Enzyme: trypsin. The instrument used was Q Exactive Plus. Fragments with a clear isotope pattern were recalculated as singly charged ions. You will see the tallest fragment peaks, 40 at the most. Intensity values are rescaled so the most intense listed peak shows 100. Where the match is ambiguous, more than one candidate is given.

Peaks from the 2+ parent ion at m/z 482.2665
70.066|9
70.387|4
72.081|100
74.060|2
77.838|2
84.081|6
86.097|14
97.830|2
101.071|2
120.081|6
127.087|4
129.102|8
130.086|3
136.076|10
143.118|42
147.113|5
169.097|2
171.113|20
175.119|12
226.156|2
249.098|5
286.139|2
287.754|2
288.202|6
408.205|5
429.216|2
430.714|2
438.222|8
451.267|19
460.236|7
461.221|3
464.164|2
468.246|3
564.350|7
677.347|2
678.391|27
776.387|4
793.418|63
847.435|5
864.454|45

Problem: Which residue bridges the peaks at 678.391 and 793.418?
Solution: The spacing of 115.027 matches aspartate (D), whose residue mass is 115.027.

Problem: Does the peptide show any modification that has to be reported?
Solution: No modification to report.

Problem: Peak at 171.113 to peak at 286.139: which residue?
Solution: The gap amounts to 115.026; the matching residue is aspartate (D) at residue mass 115.027.

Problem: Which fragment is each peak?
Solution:
ion	m/z
immonium V	72.081
immonium L/I	86.097
immonium Y	136.076
a2+	143.118
b2+	171.113
y1+	175.119
b3+	286.139
y2+	288.202
y3+	451.267
y4+	564.350
y5+	678.391
y6-NH3+	776.387
y6+	793.418
y7-NH3+	847.435
y7+	864.454

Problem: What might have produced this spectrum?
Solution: VADNLYIR (99%)